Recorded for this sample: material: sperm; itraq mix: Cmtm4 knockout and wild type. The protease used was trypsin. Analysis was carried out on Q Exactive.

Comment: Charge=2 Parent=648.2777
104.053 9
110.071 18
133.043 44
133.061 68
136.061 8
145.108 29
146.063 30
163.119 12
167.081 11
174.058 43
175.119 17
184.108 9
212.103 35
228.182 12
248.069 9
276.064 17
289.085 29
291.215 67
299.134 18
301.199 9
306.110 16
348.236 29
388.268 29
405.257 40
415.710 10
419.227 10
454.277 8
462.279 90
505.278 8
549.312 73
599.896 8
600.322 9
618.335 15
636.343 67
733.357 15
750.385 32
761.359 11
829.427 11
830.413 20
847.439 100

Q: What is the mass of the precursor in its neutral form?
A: It comes to 1294.541 Da, via (m/z − 1.00728) × 2.

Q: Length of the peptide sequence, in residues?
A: 11 residues long.

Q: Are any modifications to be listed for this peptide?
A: Yes, specifically acetylation on the N-terminus, carbamidomethylation on C3 and an iTRAQ 4-plex tag on K11.

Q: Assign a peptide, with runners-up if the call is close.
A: (ac)-MDC(cam)PNSSGGGK(itraq4)
Certainty: very strong, 99%
Not ruled out: none in contention

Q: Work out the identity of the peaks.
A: imm M 104.053, imm C(cam) 133.043, cleaved tag 145.108, a1 146.063, b1 174.058, internal PN-CO 184.108, internal PN 212.103, internal DC(cam)-CO 248.069, internal DC(cam) 276.064, b2 289.085, y1 291.215, internal PNS 299.134, y2 348.236, y3 405.257, y8-NH3++ 415.710, y4 462.279, y5 549.312, y6-H2O 618.335, y6 636.343, y7-NH3 733.357, y7 750.385, y8-H2O 829.427, y8-NH3 830.413, y8 847.439

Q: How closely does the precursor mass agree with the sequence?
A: With a calculated m/z of 648.2775, the error comes to +0.4 ppm.

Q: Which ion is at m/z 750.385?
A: The m/z 750.385 peak is y7, meaning the last 7 residues (NSSGGGK), charge 1+.